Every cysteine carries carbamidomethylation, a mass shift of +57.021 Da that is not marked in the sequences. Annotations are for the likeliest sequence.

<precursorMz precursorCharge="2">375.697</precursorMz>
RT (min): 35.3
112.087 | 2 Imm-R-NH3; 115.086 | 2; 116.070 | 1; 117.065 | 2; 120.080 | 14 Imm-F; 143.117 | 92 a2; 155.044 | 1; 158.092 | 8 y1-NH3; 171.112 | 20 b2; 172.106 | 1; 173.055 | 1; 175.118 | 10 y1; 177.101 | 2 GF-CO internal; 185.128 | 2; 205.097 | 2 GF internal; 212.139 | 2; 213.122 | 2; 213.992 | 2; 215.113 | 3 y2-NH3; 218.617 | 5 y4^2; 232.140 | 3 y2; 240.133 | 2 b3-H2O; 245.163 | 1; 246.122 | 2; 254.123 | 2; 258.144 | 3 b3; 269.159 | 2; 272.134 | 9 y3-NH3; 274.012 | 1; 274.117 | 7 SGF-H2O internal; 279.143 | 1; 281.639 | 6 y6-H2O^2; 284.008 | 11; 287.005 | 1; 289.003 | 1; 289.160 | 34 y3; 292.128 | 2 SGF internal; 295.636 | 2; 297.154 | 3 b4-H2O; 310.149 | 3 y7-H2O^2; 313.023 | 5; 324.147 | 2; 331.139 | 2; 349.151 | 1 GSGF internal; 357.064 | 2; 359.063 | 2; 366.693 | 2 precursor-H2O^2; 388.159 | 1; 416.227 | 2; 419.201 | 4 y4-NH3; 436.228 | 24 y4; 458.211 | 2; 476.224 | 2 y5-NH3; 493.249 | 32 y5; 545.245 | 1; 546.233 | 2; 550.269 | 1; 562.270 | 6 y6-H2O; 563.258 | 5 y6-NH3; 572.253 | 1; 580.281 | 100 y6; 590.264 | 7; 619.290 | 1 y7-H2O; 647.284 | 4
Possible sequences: {"IGSGFGGR": 0.99}
Modifications: none | Molecular formula: C32H51N11O10 | Cleavages seen: 6 of 7 | Measured neutral mass: 749.379 Da | Order not fixed by the main ion series: I1-G2

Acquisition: This sample is of Homo sapiens origin. Fragmentation was done with HCD.